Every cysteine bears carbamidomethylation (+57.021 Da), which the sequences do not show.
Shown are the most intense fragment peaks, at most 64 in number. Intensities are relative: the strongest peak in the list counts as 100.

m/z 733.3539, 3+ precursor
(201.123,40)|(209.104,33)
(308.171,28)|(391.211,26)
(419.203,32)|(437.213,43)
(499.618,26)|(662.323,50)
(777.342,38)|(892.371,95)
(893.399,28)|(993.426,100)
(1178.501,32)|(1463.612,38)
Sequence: EVAHVAKPTSGQTDDNTTGNR
Est. probability: 90%
Modified residues: none | Explained intensity: 87% | Source protein: Inverted formin-2 (DPMN_113086, A0A9D4QQH9) | Neutral mass: 2197.040 Da | Residues the ladder does not order: E1-H4, V5-K7, P8-S10, G11-Q12, N16-R21
Peak assignments: 201.12 [a2] | 209.10 [AH internal] | 308.17 [VAH internal] | 419.20 [b4-18] | 437.21 [b4] | 662.32 [y6] | 777.34 [y7] | 892.37 [y8] | 993.43 [y9] | 1178.50 [y11] | 1463.61 [y14]

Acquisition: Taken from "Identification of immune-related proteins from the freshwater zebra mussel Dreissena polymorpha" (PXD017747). Origin (species): Dreissena polymorpha. Digest: trypsin. Source instrument: Q Exactive HF.